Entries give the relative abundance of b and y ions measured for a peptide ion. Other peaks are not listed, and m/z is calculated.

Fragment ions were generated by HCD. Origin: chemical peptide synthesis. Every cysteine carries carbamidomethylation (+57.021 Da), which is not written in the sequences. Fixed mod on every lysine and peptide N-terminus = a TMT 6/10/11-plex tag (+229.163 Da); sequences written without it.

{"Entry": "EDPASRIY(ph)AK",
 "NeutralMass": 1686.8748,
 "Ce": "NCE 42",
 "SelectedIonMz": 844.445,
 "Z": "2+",
 "m_z": [359.213, 376.276, 443.235, 447.313, 474.240, 480.267, 523.784, 571.292, 607.828, 642.330, 656.810, 665.342, 690.343, 729.362, 803.427, 885.463, 959.528, 1046.560, 1214.650],
 "RelativeIntensity": [220, 210, 20, 110, 949, 30, 70, 20, 999, 50, 20, 20, 110, 20, 100, 40, 70, 20, 150],
 "ion": ["b1", "y1", "b6²⁺", "y2", "b2", "y5²⁺", "y6²⁺", "b3", "y8²⁺", "b4", "b9²⁺", "y9²⁺", "y3", "b5", "y4", "b6", "y5", "y6", "y8"]}

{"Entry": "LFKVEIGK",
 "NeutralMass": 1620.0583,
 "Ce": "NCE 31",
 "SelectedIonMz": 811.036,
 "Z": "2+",
 "m_z": [343.254, 376.276, 433.297, 490.323, 538.349, 546.381, 566.379, 594.891, 639.913, 675.424, 774.492, 847.581, 946.649, 1075.692, 1131.750, 1188.776, 1278.819],
 "RelativeIntensity": [689, 789, 949, 290, 200, 889, 220, 250, 959, 659, 819, 569, 629, 999, 340, 749, 719],
 "ion": ["b1", "y1", "y2", "b2", "b5²⁺", "y3", "y6²⁺", "b6²⁺", "y7²⁺", "y4", "y5", "b3", "b4", "b5", "y6", "b6", "y7"]}

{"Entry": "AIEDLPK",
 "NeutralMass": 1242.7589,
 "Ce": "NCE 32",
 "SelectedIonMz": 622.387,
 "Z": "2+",
 "m_z": [301.207, 376.276, 414.291, 473.328, 543.334, 586.413, 658.361, 701.440, 771.445, 830.482, 868.498, 943.566],
 "RelativeIntensity": [360, 190, 220, 759, 180, 639, 999, 150, 390, 200, 20, 170],
 "ion": ["b1", "y1", "b2", "y2", "b3", "y3", "b4", "y4", "b5", "y5", "b6", "y6"]}

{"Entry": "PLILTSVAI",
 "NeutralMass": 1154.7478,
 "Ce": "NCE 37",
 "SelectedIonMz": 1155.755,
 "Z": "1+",
 "m_z": [327.223, 440.307, 553.391, 666.475, 767.523, 854.555, 953.623, 1024.660],
 "RelativeIntensity": [40, 999, 819, 430, 220, 160, 30, 30],
 "ion": ["b1", "b2", "b3", "b4", "b5", "b6", "b7", "b8"]}

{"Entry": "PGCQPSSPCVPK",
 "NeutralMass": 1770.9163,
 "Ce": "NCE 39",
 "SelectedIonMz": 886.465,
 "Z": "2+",
 "m_z": [376.276, 384.244, 473.328, 544.275, 572.397, 672.334, 732.428, 829.480, 856.418, 916.512, 943.451, 1100.597, 1200.534, 1299.602],
 "RelativeIntensity": [130, 80, 999, 200, 60, 390, 20, 180, 100, 50, 170, 90, 110, 50],
 "ion": ["y1", "b2", "y2", "b3", "y3", "b4", "y4", "y5", "b6", "y6", "b7", "y8", "b9", "b10"]}

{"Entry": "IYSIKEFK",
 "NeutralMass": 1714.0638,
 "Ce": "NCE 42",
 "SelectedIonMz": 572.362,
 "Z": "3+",
 "m_z": [343.254, 376.276, 505.326, 506.318, 523.344, 532.349, 561.868, 593.350, 596.871, 605.384, 652.387, 670.405, 686.916, 706.434, 1009.645, 1122.729, 1209.761],
 "RelativeIntensity": [999, 529, 220, 340, 480, 120, 130, 340, 180, 270, 330, 60, 559, 130, 70, 20, 10],
 "ion": ["b1", "y1", "y4²⁺", "b2", "y2", "b5²⁺", "y5²⁺", "b3", "b6²⁺", "y6²⁺", "y3", "b7²⁺", "y7²⁺", "b4", "y4", "y5", "y6"]}

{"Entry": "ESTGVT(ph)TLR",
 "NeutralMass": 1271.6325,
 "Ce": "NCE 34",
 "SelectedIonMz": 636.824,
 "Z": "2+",
 "m_z": [175.119, 288.203, 359.213, 389.251, 446.245, 547.292, 604.314, 703.382],
 "RelativeIntensity": [999, 210, 410, 490, 110, 150, 250, 220],
 "ion": ["y1", "y2", "b1", "y3", "b2", "b3", "b4", "b5"]}

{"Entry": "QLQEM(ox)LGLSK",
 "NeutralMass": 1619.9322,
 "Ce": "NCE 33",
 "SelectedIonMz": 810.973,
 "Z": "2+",
 "m_z": [358.229, 376.276, 463.308, 471.313, 576.392, 599.371, 633.413, 728.414, 746.497, 875.449, 893.533, 988.534, 1022.575, 1045.555, 1150.634, 1158.639, 1245.671, 1263.718],
 "RelativeIntensity": [999, 436, 520, 464, 197, 492, 605, 577, 338, 141, 98, 98, 84, 56, 127, 84, 56, 141],
 "ion": ["b1", "y1", "y2", "b2", "y3", "b3", "y4", "b4", "y5", "b5", "y6", "b6", "y7", "b7", "y8", "b8", "b9", "y9"]}

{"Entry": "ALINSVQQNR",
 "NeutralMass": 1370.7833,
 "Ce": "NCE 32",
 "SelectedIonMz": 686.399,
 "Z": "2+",
 "m_z": [175.119, 289.162, 301.207, 414.291, 417.220, 527.375, 545.279, 641.418, 644.347, 728.450, 731.379, 827.519, 845.422, 955.577, 958.506, 1071.591, 1083.636, 1197.679],
 "RelativeIntensity": [599, 130, 999, 919, 70, 589, 170, 450, 150, 490, 220, 480, 639, 450, 559, 659, 140, 220],
 "ion": ["y1", "y2", "b1", "b2", "y3", "b3", "y4", "b4", "y5", "b5", "y6", "b6", "y7", "b7", "y8", "y9", "b8", "b9"]}